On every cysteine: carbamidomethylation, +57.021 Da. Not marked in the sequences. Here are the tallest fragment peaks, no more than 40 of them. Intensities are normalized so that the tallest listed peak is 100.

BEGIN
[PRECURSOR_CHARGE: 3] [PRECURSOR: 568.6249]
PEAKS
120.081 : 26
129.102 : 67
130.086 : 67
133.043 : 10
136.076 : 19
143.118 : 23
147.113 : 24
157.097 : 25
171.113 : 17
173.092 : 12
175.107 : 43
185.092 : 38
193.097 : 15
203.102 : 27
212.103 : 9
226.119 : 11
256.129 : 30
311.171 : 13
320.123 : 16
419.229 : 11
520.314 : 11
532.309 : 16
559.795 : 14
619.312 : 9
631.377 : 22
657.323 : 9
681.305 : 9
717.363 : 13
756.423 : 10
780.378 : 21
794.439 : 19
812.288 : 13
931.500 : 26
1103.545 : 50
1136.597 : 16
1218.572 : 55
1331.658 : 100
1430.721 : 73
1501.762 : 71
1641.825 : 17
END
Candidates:
1) TTAVLDGDHYVLNGTK, probability 0.99
PTMs: none
Backbone bonds with an ion: 11 of 15
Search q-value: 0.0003
Protein: Short-chain specific acyl-CoA dehydrogenase, mitochondrial (NEMVEDRAFT_v1g179716, A7RMA8)
Protein's organism: Nematostella vectensis
Precursor neutral mass: 1702.853 Da
Stretches of unproven order: G7-D8, N13-T15
Assignments:
ion	m/z
y1-H2O	129.102
y1-NH3	130.086
imm Y	136.076
internal AV-CO	143.118
y1	147.113
internal AV	171.113
internal TA	173.092
a2	175.107
b2-H2O	185.092
b2	203.102
b3-H2O	256.129
y4	419.229
y5	532.309
y6	631.377
y12-H2O 2+	657.323
y7	794.439
y8	931.500
y10	1103.545
y11	1218.572
y12	1331.658
y13	1430.721
y14	1501.762

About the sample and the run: Sample species: Nematostella vectensis. Cleavage enzyme: trypsin. The measurements were made on Q Exactive. Peaks come from MaxQuant's processed lists, in which most multiply charged fragments are given as 1+.